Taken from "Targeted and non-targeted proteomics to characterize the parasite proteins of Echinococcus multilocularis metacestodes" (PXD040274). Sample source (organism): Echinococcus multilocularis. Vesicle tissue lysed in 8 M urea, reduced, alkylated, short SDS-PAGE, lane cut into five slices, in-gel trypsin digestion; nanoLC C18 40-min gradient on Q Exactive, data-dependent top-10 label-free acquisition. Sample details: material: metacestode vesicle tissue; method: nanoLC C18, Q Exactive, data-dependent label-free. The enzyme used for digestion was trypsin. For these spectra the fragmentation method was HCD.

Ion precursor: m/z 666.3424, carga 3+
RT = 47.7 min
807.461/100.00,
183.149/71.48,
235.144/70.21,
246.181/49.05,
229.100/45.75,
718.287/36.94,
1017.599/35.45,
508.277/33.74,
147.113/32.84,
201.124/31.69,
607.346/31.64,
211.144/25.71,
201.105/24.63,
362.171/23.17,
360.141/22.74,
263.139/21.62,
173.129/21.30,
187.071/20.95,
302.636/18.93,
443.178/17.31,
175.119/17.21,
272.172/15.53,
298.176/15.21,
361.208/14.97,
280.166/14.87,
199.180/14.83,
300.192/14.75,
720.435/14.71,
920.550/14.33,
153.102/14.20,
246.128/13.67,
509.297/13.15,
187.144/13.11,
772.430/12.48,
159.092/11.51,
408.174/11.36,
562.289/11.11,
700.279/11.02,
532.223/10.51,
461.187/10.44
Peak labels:
y1 +K	147.113
y2 +V	246.181
y3 +D	361.208
y4 +F	508.277
y5 +V	607.346
y6 +L	720.435
y7 +S	807.461
y8 +I	920.550
y9 +P	1017.599
b2 +VY	263.139
y4-NH3++	246.128
a2	235.144
IS-CO internal	173.129
PI-CO internal	183.149
GE internal	187.071
PM-CO internal	201.105
IS internal	201.124
PI internal	211.144
PM internal	229.100
PIS-H2O internal	280.166
PIS internal	298.176
SLV internal	300.192
PMM internal	360.141
VFD internal	362.171
PMMT internal	461.187
PMMTA internal	532.223
Proposed sequence: VYPMMTAGEPISLVFDVK
Posterior probability: 0.99
Formula: C92H145N19O26S2
Theoretical neutral mass: 1996.0050 Da
Precursor mass error: +0.2 ppm
Cleavages seen: 10 of 17
Source protein: Glycoside hydrolase subgroup catalytic core (EmuJ_000059500, A0A087VXG1)
Protein's organism: Echinococcus multilocularis
Measured neutral mass: 1996.005 Da